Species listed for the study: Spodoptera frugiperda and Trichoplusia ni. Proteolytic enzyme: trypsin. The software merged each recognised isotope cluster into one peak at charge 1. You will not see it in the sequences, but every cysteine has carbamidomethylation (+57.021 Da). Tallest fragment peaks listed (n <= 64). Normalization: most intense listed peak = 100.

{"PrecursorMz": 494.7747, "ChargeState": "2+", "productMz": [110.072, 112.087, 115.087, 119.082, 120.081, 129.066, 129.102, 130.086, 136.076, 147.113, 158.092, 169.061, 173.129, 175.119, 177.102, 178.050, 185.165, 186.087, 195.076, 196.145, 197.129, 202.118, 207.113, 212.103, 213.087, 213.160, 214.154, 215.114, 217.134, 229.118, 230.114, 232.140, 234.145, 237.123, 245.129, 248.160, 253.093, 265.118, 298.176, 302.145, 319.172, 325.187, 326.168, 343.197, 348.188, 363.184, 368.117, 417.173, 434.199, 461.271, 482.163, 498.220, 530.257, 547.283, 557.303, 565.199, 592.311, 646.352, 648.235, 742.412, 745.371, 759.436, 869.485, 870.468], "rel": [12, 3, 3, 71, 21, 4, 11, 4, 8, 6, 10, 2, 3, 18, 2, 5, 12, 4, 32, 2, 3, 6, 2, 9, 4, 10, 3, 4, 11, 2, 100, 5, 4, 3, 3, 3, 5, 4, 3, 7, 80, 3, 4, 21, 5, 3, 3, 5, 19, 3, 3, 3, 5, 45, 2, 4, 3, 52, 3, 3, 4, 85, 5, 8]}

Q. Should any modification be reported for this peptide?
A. None to report.

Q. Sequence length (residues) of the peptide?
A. 9 residues.

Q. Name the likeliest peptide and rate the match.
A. TQLVLDSGR
P(correct): 99%

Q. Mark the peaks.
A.
ion	m/z
b2	230.114
y7	759.436
y3	319.172
y6	646.352
y5	547.283
b3	343.197
y4	434.199
y1	175.119
internal LV-CO	185.165
y1-NH3	158.092
internal LV	213.160
b2-H2O	212.103
y8-NH3	870.468
y3-NH3	302.145
a2	202.118
y4-NH3	417.173
y2	232.140
y5-NH3	530.257
y8-H2O	869.485
y2-NH3	215.114
b2-NH3	213.087
b3-NH3	326.168
b3-H2O	325.187
y7-NH3	742.412
Imm-R-NH3	112.087
internal LD	229.118

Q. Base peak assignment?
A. The signal at m/z 230.114 is annotated b2: the first 2 residues (TQ), charge 1+.

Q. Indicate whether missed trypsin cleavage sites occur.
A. No site was missed.